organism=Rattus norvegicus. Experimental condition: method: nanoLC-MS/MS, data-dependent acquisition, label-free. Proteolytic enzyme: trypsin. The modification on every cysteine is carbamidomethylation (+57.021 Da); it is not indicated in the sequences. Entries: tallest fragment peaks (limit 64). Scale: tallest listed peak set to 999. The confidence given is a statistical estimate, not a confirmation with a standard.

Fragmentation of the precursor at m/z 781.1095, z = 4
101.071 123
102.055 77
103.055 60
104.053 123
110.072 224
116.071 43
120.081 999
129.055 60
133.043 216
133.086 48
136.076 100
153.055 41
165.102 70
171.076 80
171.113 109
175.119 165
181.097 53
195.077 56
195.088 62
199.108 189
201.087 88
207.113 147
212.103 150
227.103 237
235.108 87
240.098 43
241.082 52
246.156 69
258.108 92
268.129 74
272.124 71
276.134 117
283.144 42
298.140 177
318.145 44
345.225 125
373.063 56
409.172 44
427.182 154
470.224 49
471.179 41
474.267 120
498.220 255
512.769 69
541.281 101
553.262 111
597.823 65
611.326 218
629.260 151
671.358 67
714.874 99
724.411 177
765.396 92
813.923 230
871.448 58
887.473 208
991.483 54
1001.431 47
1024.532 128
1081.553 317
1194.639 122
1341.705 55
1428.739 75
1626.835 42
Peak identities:
Imm-Q: 101.071
Imm-E: 102.055
Imm-M: 104.053
Imm-H: 110.072
Imm-F: 120.081
Imm-C(cam): 133.043
Imm-Y: 136.076
int(LG): 171.113
y1: 175.119
int(GH): 195.088
a2: 199.108
int(EA): 201.087
int(SF-CO): 207.113
int(NP): 212.103
b2: 227.103
int(SF): 235.108
int(QE-H2O): 240.098
y2: 246.156
int(QE): 258.108
int(AEA): 272.124
int(FQ): 276.134
b3: 298.140
y3: 345.225
b4-H2O: 409.172
b4: 427.182
a5: 470.224
y4: 474.267
b5: 498.220
y8(2+): 512.769
y9(2+): 541.281
y10(2+): 597.823
y5: 611.326
b6: 629.260
y11(2+): 671.358
y12(2+): 714.874
y6: 724.411
y13(2+): 765.396
y14(2+): 813.923
y7: 887.473
y8: 1024.532
y9: 1081.553
y10: 1194.639
y11: 1341.705
y12: 1428.739
y14: 1626.835
Best candidate: PEAEAMCTSFQENPTSFLGHYLHEVAR 99%
Molecular formula: C136H201N37O44S2; Theoretical neutral mass: 3120.4070 Da; Precursor error: +0.6 ppm; Share of listed intensity explained: 86%; Bonds covered: 19 of 26; Protein match: Albumin (Alb, P02770); Protein's organism: Rattus norvegicus; Stretches of unproven order: P1-E2, C7-N13